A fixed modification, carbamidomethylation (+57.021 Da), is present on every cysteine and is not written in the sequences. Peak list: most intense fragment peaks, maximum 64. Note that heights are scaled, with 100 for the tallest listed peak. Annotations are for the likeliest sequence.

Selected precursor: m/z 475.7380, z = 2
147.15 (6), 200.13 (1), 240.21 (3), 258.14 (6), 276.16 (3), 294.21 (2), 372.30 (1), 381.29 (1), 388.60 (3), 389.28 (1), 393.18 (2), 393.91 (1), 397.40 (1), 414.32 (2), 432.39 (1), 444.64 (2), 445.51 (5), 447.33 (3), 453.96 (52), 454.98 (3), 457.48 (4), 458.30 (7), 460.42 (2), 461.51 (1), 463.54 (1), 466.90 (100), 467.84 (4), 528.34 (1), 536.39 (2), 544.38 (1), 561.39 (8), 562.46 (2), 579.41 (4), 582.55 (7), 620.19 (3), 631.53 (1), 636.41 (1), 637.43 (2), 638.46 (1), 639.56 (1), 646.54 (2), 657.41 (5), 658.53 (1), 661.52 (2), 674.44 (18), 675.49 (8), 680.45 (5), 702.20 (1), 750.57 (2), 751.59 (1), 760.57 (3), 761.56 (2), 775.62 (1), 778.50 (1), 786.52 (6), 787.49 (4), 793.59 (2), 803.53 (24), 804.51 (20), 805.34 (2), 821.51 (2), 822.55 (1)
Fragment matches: y1 (147.15); y2-H2O (276.16); precursor-H2O 2+ (466.90); y4-H2O (561.39); y4-H2O iso1 (562.46); y4 (579.41); b5 (657.41); b5 iso1 (658.53); y5 (680.45); b6-H2O (786.52); y6 (793.59); b6 (804.51); b6 iso1 (805.34)
Sequence: [Carbamyl]-NLTREFQ
P(correct): 0.90
Other contenders: nothing close
Modified residues: carbamylation on the N-terminus | Chemical formula: C40H63N13O14 | Calculated mass: 949.4617 Da | Precursor mass error: -0.3 ppm | Intensity explained: 45% | Cleavages seen: 5 of 6 | Protein: Probable 2-ketogluconate reductase (yvcT, O32264) | Protein positions: 319-325 | Organism: Bacillus subtilis | Neutral mass: 949.461 Da | Order not fixed by the main ion series: R4-E5

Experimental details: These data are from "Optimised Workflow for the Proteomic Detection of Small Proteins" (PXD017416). Source species: Bacillus subtilis subsp. subtilis str. 168. Sample conditions: strain: 168 trp+; material: cells; extract: Lys-C digest; method: LTQ Orbitrap Elite, CID. Fragmentation used: CID. Fragment tolerance: 0.5 m/z.